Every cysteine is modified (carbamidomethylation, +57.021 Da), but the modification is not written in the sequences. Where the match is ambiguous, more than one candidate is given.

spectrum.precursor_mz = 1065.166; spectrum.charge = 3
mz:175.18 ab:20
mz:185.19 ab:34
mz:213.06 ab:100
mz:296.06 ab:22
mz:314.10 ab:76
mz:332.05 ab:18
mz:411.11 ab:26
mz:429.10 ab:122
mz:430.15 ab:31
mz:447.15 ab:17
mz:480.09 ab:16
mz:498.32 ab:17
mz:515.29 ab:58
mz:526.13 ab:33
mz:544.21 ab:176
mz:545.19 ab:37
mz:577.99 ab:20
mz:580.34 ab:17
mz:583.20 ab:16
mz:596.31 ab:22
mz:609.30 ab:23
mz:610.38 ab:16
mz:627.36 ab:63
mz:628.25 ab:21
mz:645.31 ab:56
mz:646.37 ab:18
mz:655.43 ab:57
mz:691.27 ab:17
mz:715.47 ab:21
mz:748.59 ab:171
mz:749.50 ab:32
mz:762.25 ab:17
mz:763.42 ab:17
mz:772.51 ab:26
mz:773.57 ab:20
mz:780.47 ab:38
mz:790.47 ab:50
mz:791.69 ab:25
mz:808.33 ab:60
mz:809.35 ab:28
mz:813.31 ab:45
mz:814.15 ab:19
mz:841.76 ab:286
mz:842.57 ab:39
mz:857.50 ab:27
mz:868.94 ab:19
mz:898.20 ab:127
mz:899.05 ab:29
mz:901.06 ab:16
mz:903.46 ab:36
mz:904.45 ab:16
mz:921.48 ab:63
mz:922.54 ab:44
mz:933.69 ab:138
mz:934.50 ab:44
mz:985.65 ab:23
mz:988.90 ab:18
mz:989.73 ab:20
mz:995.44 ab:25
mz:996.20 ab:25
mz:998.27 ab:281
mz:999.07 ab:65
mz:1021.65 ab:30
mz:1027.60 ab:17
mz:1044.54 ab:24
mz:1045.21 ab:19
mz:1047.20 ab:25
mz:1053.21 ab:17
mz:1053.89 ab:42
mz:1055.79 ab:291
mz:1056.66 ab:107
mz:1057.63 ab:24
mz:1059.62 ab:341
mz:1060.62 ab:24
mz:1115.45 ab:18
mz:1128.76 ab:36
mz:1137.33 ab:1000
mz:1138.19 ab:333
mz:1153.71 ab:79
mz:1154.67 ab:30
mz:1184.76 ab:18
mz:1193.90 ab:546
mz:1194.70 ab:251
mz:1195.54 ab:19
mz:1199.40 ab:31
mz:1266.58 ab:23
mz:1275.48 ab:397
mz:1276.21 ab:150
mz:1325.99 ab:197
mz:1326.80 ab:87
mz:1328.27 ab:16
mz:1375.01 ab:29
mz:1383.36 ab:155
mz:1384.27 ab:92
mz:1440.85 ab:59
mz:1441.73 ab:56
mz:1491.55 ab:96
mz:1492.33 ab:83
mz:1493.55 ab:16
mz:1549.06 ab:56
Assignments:
715.47: y7
857.50: y9
985.65: y11
1153.71: y13
655.43: y14^2
748.59: y15^2
841.76: y17^2
898.20: y18^2
933.69: y19^2
998.27: y20^2
1055.79: y21^2
1137.33: y22^2
1193.90: y23^2
1275.48: y24^2
1325.99: y25^2
1383.36: y26^2
1440.85: y27^2
1491.55: y28^2
213.06: b2
314.10: b3
429.10: b4
544.21: b5
645.31: b6
808.33: b7
921.48: b8
1199.40: b10
296.06: b3-H2O
411.11: b4-H2O
526.13: b5-H2O
903.46: b8-H2O
430.15: b4 iso1
545.19: b5 iso1
646.37: b6 iso1
809.35: b7 iso1
904.45: b8-H2O iso1
922.54: b8 iso1
1154.67: y13 iso1
Peptide call: PDTDDTYIYDEALGEWRPAGAAAETPAARA
Confidence: 99%
Other possibilities: none
Modified residues: none
Molecular formula: C139H205N37O50
Monoisotopic mass: 3192.4636 Da
Source protein: Alkylphosphonate uptake protein (yjdM, A0A2N9AT52)
Specificity: one end was not made by the enzyme
Stretches of unproven order: P1-D2, G14-E15, P18-A19, G20-A21, E24-A30

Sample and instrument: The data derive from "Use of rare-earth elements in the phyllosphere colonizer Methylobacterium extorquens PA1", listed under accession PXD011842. The specimen is from Methylorubrum extorquens PA1. Sample conditions: strain: PA1; material: bacterial cells. Cleavage enzyme: trypsin. Tandem mass spectra were obtained on Orbitrap Fusion by means of HCD fragmentation. The fragment scans are low resolution (about ±0.5 m/z).